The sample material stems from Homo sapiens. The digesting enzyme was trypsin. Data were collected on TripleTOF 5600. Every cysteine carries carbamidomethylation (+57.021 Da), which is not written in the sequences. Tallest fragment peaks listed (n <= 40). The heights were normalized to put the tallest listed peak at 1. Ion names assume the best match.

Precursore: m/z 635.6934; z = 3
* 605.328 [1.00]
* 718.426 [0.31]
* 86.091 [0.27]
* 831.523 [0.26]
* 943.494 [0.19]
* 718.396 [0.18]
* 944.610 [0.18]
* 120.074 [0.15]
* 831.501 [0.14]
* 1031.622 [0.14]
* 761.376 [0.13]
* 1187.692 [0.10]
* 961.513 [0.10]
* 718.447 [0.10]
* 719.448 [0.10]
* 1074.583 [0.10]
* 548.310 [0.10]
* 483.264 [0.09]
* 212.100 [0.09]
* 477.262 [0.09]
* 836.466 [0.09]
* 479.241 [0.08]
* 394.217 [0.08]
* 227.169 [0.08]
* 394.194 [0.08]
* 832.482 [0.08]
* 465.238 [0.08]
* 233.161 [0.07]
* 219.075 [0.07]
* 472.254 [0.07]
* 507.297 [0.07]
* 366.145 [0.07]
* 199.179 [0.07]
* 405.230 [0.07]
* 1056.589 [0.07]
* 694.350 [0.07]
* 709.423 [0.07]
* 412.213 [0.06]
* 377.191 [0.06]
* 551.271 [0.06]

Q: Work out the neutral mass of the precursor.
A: Take the m/z, subtract 1.00728, multiply what remains by 3, and you get 1904.058 Da.

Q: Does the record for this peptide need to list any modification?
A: No, none.

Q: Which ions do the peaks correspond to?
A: 477.262 -> y5, 548.310 -> y6, 605.328 -> y7, 718.396 -> y8, 831.501 -> y9, 1031.622 -> y11, 366.145 -> b3, 479.241 -> b4, 761.376 -> b7, 1074.583 -> b10, 507.297 -> y11-H2O^2, 943.494 -> b9-H2O

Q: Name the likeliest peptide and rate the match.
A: {"MSFIAPNLSIIIGASTAAK": "99%"}